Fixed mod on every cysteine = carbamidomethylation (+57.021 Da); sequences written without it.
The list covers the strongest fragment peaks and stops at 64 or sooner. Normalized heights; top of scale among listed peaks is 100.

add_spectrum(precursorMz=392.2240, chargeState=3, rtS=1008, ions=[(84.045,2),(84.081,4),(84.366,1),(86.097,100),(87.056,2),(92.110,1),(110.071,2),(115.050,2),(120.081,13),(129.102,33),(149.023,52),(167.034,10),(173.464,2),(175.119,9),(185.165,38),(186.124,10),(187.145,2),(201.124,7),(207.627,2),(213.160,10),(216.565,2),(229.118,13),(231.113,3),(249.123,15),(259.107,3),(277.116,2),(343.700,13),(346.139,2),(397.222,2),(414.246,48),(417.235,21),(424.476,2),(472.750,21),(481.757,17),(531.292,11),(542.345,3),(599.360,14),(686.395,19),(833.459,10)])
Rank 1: IVEFSGKPAAR (confident, 99%)
Mods: none
Chemical formula: C53H87N15O15
Precursor error: -0.4 ppm
Cleavages seen: 8 of 10
Source protein: Non-POU domain-containing octamer-binding protein (NONO, Q15233)
Taxon: Homo sapiens
Ions assigned: 175.119 = y1 | 414.246 = y4 | 207.627 = y4++ | 542.345 = y5 | 599.360 = y6 | 686.395 = y7 | 343.700 = y7++ | 833.459 = y8 | 417.235 = y8++ | 481.757 = y9++ | 531.292 = y10++ | 213.160 = b2 | 397.222 = y4-NH3 | 472.750 = y9-H2O++ | 185.165 = a2 | 186.124 = int GK | 201.124 = int VE-CO | 229.118 = int VE | 249.123 = int EF-CO | 259.107 = int EF-H2O | 277.116 = int EF | 84.045 = Imm-E-H2O | 84.081 = Imm-K-NH3 | 86.097 = Imm-L/I | 120.081 = Imm-F

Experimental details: This sample is of Homo sapiens origin. Sample conditions: run type: fraction series; strain: Hep3B; material: cells; health: hepatocellular carcinoma; method: Q Exactive, data-dependent LC-MS/MS; fraction: fraction 8. These are HCD spectra.